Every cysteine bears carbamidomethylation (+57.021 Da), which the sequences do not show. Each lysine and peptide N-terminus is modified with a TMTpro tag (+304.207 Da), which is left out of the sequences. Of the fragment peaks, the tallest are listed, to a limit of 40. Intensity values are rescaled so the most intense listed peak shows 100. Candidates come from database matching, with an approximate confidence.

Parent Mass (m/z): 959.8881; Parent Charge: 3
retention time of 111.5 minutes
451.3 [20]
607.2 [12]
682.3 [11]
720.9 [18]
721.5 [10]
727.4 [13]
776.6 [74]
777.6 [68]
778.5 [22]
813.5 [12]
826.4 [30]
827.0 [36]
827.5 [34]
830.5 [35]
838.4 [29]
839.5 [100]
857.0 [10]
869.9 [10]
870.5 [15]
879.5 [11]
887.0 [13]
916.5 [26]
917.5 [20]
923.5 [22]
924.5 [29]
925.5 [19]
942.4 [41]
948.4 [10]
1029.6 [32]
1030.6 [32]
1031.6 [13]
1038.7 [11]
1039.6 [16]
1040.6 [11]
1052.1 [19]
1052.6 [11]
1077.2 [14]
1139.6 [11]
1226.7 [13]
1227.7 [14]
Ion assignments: y1 (451.3), y4 (776.6), b13²⁺ (826.4), b14²⁺ (869.9), b6 (916.5), y5 (923.5), b7 (1029.6), y6 (1038.7), b17²⁺ (1052.1), y7 (1139.6), y8 (1226.7)
Ranked matches:
1) NGVELVLPVDVLVSTDFPDLK (firm)
PTMs: only the fixed ones; Chemical formula: C120[13C]14H219N25[15N]4O39; Calculated mass: 2876.6396 Da; Error: +1.0 ppm; Share of listed intensity explained: 28%; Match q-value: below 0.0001; Organism: Streptomyces formicae; Observed mass: 2876.642 Da; Order not fixed by the main ion series: N1-V6, P8-V13, P18-L20

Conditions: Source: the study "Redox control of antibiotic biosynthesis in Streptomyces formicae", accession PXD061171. Sample organism: Streptomyces formicae. Sample details: material: whole-cell biomass; medium: SFM agar; time: 5 days growth. Proteins were proteolysed with trypsin. These are CID spectra acquired on Orbitrap Eclipse. Expect fragment mass errors of up to 0.5 m/z.